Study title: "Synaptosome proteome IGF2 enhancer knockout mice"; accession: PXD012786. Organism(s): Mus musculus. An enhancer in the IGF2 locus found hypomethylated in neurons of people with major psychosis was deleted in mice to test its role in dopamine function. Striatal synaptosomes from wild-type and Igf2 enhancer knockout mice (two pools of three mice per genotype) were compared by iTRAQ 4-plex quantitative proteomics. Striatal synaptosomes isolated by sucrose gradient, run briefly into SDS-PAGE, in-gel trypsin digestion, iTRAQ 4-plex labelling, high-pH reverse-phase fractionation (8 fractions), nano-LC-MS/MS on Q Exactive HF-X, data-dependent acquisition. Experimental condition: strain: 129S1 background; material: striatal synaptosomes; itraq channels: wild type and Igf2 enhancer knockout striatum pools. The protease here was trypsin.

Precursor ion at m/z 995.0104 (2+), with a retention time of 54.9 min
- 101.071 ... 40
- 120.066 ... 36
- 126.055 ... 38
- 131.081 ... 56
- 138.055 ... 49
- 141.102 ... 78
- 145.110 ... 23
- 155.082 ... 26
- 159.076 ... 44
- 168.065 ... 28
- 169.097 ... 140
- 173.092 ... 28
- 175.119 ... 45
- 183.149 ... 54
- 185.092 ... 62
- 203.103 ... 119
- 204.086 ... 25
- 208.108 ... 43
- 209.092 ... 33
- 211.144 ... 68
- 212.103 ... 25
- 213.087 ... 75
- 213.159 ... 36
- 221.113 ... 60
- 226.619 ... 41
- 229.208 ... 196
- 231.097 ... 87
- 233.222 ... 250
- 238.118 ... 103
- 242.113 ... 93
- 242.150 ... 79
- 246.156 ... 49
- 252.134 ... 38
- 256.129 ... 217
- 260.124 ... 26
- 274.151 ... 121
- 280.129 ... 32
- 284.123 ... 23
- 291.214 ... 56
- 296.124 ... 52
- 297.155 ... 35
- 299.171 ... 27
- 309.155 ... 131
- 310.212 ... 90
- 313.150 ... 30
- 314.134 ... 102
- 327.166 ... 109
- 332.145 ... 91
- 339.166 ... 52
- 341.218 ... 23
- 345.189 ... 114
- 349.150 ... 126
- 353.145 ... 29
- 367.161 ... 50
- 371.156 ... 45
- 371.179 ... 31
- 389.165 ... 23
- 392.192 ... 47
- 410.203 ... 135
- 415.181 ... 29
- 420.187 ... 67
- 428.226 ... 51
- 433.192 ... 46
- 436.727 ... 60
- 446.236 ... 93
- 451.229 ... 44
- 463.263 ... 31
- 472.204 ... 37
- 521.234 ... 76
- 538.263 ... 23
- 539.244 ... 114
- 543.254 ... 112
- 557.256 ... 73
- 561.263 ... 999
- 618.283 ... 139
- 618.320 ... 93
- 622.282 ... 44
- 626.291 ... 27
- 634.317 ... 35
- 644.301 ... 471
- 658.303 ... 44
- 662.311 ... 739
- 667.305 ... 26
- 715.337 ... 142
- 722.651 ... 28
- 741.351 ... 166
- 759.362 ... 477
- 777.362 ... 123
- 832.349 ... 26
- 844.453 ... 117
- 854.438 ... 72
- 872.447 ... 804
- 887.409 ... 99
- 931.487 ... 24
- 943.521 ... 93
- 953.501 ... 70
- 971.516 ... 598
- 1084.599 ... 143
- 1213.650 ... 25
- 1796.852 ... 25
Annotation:
y1 +T: 120.066
y2 +T: 221.113
y8: 777.362
b1 +[+144.1021]-E: 274.151
b2 +A: 345.189
b3 +T: 446.236
b4 +D: 561.263
b5 +T: 662.311
b6 +P: 759.362
b7 +I: 872.447
b8 +V: 971.516
b9 +I: 1084.599
y2-H2O: 203.103
y3-H2O: 332.145
y4-H2O: 433.192
y9-H2O: 887.409
b3-H2O: 428.226
b4-H2O: 543.254
b5-H2O: 644.301
b6-H2O: 741.351
b7-H2O: 854.438
b8-H2O: 953.501
a1: 246.156
a5: 634.317
a7: 844.453
a8: 943.521
internal AS-CO: 131.081
internal PA-CO: 141.102
internal AT-H2O: 155.082
internal AS: 159.076
internal PA: 169.097
internal AT: 173.092
internal PI-CO: 183.149
internal PI: 211.144
internal TE-H2O: 213.087
internal IV: 213.159
internal TE: 231.097
internal PAS-H2O: 238.118
internal SAT-H2O: 242.113
internal IQ: 242.150
internal PAS: 256.129
internal SAT: 260.124
internal DTP-H2O: 296.124
internal QPA: 297.155
internal PIV: 310.212
internal DTP: 314.134
internal PASA: 327.166
internal VIQ: 341.218
internal ATDT: 389.165
internal TDTP: 415.181
internal PASATE: 557.256
imm Q: 101.071
intact tag: 145.110
Rank 1: [+144.1021]-EATDTPIVIQPASATETT, probability 0.99
Modifications: an iTRAQ 4-plex tag on the N-terminus
Theoretical neutral mass: 1988.0072 Da
Cleavages seen: 12 of 17
From protein: DnaJ homolog subfamily C member 5 (Dnajc5, P60904)
Location: 165-182
Observed mass: 1988.006 Da
Order not fixed by the main ion series: P11-E16